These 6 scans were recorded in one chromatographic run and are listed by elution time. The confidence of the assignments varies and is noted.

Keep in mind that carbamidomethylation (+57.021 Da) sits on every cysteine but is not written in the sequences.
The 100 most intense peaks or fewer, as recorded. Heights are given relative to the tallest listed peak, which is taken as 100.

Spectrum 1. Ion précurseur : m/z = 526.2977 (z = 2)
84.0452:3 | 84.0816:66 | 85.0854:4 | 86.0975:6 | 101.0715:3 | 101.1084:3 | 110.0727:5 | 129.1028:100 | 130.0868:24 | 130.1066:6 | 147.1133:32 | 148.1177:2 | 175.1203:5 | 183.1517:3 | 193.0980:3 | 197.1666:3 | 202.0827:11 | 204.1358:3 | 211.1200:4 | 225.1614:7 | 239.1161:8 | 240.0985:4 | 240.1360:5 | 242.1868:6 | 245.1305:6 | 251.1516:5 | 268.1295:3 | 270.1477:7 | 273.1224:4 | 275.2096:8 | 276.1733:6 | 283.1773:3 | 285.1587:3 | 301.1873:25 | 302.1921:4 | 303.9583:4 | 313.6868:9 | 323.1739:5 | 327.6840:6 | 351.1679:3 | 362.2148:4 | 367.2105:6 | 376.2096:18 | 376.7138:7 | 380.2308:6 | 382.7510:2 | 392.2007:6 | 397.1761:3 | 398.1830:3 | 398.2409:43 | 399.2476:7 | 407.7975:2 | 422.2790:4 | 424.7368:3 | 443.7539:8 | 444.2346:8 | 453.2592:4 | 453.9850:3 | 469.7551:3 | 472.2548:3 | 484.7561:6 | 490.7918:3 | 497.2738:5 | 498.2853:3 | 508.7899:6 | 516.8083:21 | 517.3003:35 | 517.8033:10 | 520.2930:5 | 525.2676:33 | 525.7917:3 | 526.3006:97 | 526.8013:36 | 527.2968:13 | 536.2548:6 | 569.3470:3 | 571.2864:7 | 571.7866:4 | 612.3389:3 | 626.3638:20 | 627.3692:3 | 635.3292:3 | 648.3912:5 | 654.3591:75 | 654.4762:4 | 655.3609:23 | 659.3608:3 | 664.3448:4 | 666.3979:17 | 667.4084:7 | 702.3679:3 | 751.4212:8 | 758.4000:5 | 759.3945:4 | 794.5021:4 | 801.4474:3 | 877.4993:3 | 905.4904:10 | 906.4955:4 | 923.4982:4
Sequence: KVREIQEK plus a sodium ion in place of a proton (+21.982 Da), site not determined
Probability: 60%
Other possibilities: ASERPLPPGK (10%)
Peak annotations for the first candidate: 84.0452 imm(E-H2O) | 84.0816 imm(K-NH3) | 85.0854 imm(K-NH3) isotope | 86.0975 imm(L/I) | 101.0715 imm(Q) | 101.1084 a1 | 129.1028 y1-H2O | 130.0868 y1-NH3 | 130.1066 y1-H2O isotope | 147.1133 y1 | 148.1177 y1 isotope | 444.2346 b7-H2O++ | 517.3003 y4 | 526.3006 precursor++ | 526.8013 precursor++ isotope | 648.3912 b5 | 905.4904 b7 | 906.4955 b7 isotope | 923.4982 y7

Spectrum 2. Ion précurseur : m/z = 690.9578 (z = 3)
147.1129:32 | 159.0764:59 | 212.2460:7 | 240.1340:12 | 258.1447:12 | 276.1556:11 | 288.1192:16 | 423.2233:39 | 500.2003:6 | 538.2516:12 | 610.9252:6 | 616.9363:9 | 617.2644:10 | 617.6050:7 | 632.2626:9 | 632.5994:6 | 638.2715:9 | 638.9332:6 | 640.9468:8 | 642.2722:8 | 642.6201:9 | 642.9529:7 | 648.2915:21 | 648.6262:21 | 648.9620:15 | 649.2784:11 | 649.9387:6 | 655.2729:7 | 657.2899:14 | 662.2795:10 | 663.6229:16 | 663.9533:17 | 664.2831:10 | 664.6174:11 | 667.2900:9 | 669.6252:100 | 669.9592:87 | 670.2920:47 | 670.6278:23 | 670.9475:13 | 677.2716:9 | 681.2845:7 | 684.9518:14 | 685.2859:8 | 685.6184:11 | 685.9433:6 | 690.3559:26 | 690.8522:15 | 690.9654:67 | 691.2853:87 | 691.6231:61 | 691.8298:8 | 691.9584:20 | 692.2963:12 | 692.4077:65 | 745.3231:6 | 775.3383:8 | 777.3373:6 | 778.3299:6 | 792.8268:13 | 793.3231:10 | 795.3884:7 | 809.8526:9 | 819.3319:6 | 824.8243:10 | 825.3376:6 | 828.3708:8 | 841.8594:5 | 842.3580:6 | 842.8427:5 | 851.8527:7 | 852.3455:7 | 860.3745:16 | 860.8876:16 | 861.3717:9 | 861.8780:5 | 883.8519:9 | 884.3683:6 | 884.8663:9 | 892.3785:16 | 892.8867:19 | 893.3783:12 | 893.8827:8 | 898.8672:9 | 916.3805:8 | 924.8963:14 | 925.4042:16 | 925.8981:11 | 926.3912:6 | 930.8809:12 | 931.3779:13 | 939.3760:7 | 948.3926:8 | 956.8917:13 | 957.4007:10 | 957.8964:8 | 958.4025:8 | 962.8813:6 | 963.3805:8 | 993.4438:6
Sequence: SAETEKEMANM(+15.99)KEEFEK plus an aluminium ion in place of three protons (+23.958 Da), site not determined
Probability: 45%
Other possibilities: SAETEKEM(+15.99)ANMKEEFEK with an aluminium ion in place of three protons (+23.958 Da); the site is not settled (45%)
Protein's organism: Mus musculus
Peak annotations for the first candidate: 147.1129 y1 | 159.0764 b2 | 258.1447 y2-H2O | 276.1556 y2 | 288.1192 b3 | 423.2233 y3 | 500.2003 b5-H2O | 638.2715 y15+++ | 669.6252 precursor-CH4SO+++ | 669.9592 precursor-CH4SO+++ isotope | 670.2920 precursor-CH4SO+++ 2nd isotope | 670.6278 precursor-CH4SO+++ 3rd isotope | 684.9518 precursor-H2O+++ | 685.2859 precursor-H2O+++ isotope | 685.6184 precursor-H2O+++ 2nd isotope | 775.3383 b7 | 777.3373 y12++ | 809.8526 y13-CH4SO++ | 824.8243 b14++ | 841.8594 y13++ | 842.3580 y13++ isotope | 860.3745 y14-CH4SO++ | 892.3785 y14++ | 892.8867 y14++ isotope | 924.8963 y15-CH4SO++ | 925.4042 y15-CH4SO++ isotope | 925.8981 y15-CH4SO++ 2nd isotope | 948.3926 y15-NH3++ | 956.8917 y15++ | 957.4007 y15++ isotope | 957.8964 y15++ 2nd isotope | 958.4025 y15++ 3rd isotope | 962.8813 b16++ | 963.3805 b16++ isotope

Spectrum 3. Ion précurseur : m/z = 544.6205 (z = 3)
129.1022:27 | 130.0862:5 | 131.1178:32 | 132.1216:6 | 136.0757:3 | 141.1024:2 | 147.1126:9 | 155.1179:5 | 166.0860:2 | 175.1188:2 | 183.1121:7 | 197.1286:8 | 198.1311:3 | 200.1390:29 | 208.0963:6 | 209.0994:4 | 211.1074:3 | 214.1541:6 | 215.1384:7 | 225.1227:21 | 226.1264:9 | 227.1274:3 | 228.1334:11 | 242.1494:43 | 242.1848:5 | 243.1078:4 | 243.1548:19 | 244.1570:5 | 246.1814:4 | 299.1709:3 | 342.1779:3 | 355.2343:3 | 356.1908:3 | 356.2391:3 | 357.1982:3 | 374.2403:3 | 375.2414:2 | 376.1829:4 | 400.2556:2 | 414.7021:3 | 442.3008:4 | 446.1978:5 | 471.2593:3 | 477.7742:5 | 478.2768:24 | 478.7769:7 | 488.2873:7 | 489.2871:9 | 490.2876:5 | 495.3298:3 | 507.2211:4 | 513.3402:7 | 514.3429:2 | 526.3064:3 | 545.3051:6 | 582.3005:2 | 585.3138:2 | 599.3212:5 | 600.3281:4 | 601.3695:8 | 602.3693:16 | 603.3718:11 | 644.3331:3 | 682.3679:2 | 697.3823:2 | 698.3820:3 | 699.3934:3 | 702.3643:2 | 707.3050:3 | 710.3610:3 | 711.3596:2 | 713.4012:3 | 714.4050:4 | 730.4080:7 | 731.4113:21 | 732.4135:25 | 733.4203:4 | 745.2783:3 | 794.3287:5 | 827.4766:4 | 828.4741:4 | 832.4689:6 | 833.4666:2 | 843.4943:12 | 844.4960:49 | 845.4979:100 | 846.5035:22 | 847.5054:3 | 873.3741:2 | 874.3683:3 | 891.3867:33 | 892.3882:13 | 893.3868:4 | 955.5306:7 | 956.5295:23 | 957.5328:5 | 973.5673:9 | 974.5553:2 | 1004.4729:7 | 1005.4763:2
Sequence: NLASLKIPSAEMNDK at M+1
Probability: 99%
Other possibilities: none
Chemical formula: C69H119N19O24S | Monoisotopic mass: 1629.8396 Da | Protein's organism: Mus musculus | Residues whose order the peaks leave open: N1-L2, S4-K6, A10-E11, N13-D14
Peak annotations: 129.1022 y1-H2O | 130.0862 y1-NH3 | 147.1126 y1 | 200.1390 a2 | 211.1074 b2-NH3 | 228.1334 b2 | 299.1709 b3 | 376.1829 y3 | 446.1978 y8++ | 489.2871 b10-H2O++ | 507.2211 y4 | 702.3643 y13++ | 707.3050 y6 | 794.3287 y7 | 873.3741 y8-H2O | 874.3683 y8-NH3 | 891.3867 y8 | 892.3882 y8 isotope | 893.3868 y8 2nd isotope | 1004.4729 y9 | 1005.4763 y9 isotope

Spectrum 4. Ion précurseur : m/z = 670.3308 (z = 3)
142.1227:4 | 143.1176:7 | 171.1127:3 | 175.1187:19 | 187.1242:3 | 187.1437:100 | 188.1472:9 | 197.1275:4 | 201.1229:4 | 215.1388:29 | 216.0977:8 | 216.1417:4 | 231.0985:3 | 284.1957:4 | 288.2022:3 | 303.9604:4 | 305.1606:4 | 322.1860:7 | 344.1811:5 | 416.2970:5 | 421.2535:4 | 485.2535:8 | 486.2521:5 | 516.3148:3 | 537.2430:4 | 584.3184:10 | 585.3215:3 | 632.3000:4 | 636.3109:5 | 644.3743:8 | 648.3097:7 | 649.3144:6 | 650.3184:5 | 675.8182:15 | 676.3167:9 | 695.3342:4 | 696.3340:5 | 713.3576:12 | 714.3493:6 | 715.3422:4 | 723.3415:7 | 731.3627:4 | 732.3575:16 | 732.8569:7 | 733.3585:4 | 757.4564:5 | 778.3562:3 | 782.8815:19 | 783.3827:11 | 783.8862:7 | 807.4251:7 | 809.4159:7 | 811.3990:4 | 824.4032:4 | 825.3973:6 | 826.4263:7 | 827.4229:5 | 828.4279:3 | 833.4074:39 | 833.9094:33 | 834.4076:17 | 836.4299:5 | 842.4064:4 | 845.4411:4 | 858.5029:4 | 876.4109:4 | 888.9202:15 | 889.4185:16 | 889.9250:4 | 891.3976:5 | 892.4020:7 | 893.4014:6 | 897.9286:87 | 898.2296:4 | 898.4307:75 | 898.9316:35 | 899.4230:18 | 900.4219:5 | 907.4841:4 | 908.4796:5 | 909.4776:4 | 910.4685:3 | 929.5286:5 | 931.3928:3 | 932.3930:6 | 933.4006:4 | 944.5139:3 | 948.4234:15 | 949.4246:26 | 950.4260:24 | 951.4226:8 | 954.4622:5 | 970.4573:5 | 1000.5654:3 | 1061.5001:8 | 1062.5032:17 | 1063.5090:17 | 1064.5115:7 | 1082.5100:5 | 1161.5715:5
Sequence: unassigned

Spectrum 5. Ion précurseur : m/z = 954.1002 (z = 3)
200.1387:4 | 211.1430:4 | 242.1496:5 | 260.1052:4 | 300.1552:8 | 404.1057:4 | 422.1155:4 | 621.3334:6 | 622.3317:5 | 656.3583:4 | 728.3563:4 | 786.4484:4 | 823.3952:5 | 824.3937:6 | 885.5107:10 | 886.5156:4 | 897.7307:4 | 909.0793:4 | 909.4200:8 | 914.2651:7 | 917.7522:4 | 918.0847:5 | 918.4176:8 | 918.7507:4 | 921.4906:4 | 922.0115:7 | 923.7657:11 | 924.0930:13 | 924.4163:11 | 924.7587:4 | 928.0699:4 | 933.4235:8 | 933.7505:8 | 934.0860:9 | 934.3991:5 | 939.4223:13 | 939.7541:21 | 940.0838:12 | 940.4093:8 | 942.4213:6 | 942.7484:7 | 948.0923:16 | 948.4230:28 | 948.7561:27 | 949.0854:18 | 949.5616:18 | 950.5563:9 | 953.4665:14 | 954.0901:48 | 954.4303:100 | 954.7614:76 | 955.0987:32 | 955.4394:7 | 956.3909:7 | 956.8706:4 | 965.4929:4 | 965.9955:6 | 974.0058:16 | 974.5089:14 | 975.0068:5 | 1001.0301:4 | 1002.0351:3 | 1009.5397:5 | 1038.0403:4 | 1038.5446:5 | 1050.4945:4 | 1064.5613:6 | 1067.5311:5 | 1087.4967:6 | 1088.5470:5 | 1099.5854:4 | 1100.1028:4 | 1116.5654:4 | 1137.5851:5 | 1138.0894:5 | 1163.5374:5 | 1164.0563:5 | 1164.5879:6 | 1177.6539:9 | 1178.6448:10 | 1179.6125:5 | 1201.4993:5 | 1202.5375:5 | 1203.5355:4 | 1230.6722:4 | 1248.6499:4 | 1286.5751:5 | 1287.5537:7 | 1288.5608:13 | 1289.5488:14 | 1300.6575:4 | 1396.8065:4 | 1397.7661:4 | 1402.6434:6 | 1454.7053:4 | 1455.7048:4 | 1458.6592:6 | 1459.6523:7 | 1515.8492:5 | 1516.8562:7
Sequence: CCTLPEDQRLPCVEDYLSAILNR with a potassium ion in place of a proton (+37.956 Da) (unlocalised)
Probability: 40%
Other possibilities: none
Peak annotations: 404.1057 b3-H2O | 422.1155 b3 | 656.3583 y6-NH3 | 823.3952 y14-NH3++ | 914.2651 b7 | 948.0923 precursor-H2O+++ | 948.4230 precursor-H2O+++ isotope | 948.7561 precursor-H2O+++ 2nd isotope | 949.0854 precursor-H2O+++ 3rd isotope | 949.5616 y8 | 950.5563 y8 isotope | 954.0901 precursor+++ | 954.4303 precursor+++ isotope | 954.7614 precursor+++ 2nd isotope | 955.0987 precursor+++ 3rd isotope | 956.3909 b15++ | 965.4929 y16-NH3++ | 965.9955 y16-NH3++ isotope | 974.0058 y16++ | 974.5089 y16++ isotope | 975.0068 y16++ 2nd isotope | 1050.4945 y17++ | 1064.5613 y9 | 1163.5374 y19++ | 1286.5751 b21++

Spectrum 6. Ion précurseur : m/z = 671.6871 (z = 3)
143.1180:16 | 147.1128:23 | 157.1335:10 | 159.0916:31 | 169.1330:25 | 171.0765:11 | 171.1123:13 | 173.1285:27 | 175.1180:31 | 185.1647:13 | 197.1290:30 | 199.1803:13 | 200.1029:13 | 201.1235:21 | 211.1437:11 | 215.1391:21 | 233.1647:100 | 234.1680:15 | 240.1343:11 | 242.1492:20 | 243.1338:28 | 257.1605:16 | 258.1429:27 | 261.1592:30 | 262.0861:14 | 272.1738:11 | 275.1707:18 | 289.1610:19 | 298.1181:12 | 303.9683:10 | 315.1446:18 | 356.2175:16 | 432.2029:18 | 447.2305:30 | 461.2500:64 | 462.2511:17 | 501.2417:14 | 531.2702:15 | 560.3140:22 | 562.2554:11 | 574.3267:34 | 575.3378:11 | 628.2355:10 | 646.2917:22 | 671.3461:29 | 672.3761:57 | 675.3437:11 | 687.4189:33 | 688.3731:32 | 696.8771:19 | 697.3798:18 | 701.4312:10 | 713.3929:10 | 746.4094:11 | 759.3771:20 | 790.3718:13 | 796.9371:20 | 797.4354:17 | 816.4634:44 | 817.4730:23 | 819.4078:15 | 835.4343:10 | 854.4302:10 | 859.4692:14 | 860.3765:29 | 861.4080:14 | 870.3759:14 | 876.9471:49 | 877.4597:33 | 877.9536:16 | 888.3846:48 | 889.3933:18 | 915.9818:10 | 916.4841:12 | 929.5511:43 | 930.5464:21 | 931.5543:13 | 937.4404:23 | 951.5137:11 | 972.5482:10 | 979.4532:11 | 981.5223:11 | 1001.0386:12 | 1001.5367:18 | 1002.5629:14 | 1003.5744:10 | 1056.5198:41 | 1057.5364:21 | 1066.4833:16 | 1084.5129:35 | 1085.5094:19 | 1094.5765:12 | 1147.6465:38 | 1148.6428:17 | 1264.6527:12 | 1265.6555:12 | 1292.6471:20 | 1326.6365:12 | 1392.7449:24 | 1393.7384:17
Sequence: not identified

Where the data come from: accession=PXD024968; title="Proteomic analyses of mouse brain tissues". Species sampled: Mus musculus. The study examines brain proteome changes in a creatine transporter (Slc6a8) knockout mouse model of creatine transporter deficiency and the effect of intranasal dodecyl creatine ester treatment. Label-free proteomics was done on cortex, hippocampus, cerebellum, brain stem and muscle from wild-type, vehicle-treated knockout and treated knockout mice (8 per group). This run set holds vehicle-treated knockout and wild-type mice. Enzymatic digestion was performed using trypsin. Spectra were acquired by HCD fragmentation; the instrument was Q Exactive HF.